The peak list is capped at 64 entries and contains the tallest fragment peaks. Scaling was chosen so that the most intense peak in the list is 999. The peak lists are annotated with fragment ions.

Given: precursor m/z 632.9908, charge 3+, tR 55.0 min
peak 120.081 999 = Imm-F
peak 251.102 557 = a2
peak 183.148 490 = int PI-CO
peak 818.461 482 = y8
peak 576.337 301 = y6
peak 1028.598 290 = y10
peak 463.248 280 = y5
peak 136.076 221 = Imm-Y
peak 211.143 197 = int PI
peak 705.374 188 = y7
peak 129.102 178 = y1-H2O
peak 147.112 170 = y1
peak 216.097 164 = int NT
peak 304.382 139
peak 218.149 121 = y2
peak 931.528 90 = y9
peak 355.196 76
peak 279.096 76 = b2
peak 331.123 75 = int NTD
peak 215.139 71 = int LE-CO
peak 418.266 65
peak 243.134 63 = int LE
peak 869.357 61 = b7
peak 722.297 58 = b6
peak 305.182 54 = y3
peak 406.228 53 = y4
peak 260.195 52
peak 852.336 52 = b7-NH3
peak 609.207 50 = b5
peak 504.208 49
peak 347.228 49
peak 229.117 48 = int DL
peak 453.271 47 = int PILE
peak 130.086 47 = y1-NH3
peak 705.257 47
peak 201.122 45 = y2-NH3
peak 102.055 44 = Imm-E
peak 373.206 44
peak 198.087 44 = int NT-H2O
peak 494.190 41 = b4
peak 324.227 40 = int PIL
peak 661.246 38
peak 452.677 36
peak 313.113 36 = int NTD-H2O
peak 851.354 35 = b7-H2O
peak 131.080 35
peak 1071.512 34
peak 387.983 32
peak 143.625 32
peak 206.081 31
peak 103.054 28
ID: DYNTDLFPILELGTSAK
How sure: very high
Modifications: none; Elemental formula: C86H133N19O29; Calculated monoisotopic mass: 1895.9517 Da; Explained intensity: 88%; Backbone bonds with an ion: 14 of 16; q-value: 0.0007; Neutral mass: 1895.951 Da

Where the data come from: Sample source (organism): Prorocentrum donghaiense. Experimental condition: material: cells (field phytoplankton); setting: coastal sea, dinoflagellate bloom area; extract: tryptic peptides, high-pH reversed-phase fraction. Digest: trypsin. The spectra come from Q Exactive HF, and fragmentation was by HCD.